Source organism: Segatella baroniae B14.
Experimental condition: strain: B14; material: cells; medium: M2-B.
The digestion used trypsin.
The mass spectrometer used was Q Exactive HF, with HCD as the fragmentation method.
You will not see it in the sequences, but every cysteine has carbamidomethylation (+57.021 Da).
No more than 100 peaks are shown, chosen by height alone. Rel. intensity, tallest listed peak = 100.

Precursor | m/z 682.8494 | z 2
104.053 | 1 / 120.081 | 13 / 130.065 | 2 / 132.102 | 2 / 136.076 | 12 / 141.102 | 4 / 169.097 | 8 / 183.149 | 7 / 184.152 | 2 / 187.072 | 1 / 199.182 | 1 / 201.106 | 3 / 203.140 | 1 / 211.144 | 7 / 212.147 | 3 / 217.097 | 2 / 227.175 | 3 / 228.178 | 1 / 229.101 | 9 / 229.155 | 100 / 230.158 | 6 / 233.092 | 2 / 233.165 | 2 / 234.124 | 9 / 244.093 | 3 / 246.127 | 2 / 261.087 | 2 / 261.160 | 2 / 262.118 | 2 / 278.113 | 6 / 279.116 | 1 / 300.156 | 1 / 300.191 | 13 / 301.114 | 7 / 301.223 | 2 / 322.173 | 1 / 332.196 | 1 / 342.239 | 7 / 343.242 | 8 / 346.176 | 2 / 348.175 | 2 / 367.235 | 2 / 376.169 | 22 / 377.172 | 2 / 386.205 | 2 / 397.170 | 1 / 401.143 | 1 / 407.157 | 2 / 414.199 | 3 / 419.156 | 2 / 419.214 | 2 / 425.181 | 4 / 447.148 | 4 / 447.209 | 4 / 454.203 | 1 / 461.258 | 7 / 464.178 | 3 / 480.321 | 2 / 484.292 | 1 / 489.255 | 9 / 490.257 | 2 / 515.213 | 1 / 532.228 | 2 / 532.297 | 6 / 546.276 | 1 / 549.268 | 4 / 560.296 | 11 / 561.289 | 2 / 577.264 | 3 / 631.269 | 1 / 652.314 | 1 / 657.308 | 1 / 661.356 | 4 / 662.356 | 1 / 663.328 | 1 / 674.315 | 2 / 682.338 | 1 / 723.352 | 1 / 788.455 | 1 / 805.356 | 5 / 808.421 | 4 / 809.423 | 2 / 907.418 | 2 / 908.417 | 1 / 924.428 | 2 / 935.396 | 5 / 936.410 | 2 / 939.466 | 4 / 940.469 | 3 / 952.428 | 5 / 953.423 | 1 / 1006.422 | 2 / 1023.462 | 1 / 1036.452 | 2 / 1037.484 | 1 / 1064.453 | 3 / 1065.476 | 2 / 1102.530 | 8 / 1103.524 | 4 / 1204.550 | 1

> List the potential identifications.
{"YNEGLPMFIAPL": 0.99}

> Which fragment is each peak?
{"132.102": "y1", "229.155": "y2", "300.191": "y3", "278.113": "b2", "407.157": "b3", "464.178": "b4", "577.264": "b5", "674.315": "b6", "805.356": "b7", "952.428": "b8", "211.144": "y2-H2O", "261.087": "b2-NH3", "447.148": "b4-NH3", "935.396": "b8-NH3", "549.268": "a5", "924.428": "a8", "141.102": "int. AP-CO", "169.097": "int. AP", "187.072": "int. EG", "201.106": "int. PM-CO", "229.101": "int. PM", "233.165": "int. FI-CO", "244.093": "int. NE", "261.160": "int. FI", "279.116": "int. MF", "300.156": "int. EGL", "301.114": "int. NEG", "332.196": "int. FIA", "376.169": "int. PMF", "414.199": "int. NEGL", "489.255": "int. LPMF", "104.053": "immonium M", "120.081": "immonium F", "136.076": "immonium Y", "230.158": "y2 isotope", "377.172": "int. PMF isotope", "490.257": "int. LPMF isotope", "953.423": "b8 isotope"}

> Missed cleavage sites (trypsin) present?
Missed sites: 0.

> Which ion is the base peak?
m/z: 229.155 | Ion: y2 | Description: the last 2 residues (PL), charge 1+